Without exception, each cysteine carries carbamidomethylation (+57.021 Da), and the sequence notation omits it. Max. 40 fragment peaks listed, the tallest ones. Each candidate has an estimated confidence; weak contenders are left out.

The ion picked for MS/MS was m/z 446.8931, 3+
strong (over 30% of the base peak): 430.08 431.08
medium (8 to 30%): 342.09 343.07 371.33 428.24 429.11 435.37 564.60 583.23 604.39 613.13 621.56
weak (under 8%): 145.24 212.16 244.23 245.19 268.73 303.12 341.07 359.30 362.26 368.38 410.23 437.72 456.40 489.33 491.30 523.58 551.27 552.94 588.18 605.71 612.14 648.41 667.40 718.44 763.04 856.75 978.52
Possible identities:
  PNTDGIHIENTK	99%
PTMs: none | Formula: C56H91N17O21 | Theoretical neutral mass: 1337.6575 Da | Backbone bonds with an ion: 8 of 11 | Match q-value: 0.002 | Precursor neutral mass: 1337.657 Da | Termini: one end was not made by the enzyme
Ions assigned: y10²⁺ (564.60) | y11²⁺ (621.56) | y9³⁺ (343.07) | b4 (428.24) | y6²⁺ (371.33) | y5 (604.39) | y8²⁺ (456.40) | b4-H2O (410.23) | b7-H2O²⁺ (359.30) | b7²⁺ (368.38) | y3 (362.26) | b2 (212.16) | y4 (491.30) | b9²⁺ (489.33)

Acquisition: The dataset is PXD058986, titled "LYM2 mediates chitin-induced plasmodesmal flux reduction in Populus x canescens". Biological source: Populus tremula x Populus alba. Sample conditions: strain: INRA 717-1B4; material: leaf; extract: chitin bead affinity pull-down, SDS-PAGE gel slice in-gel tryptic digest. Digested with trypsin. Measured on LTQ Orbitrap Velos. Fragment tolerance: 0.5 m/z.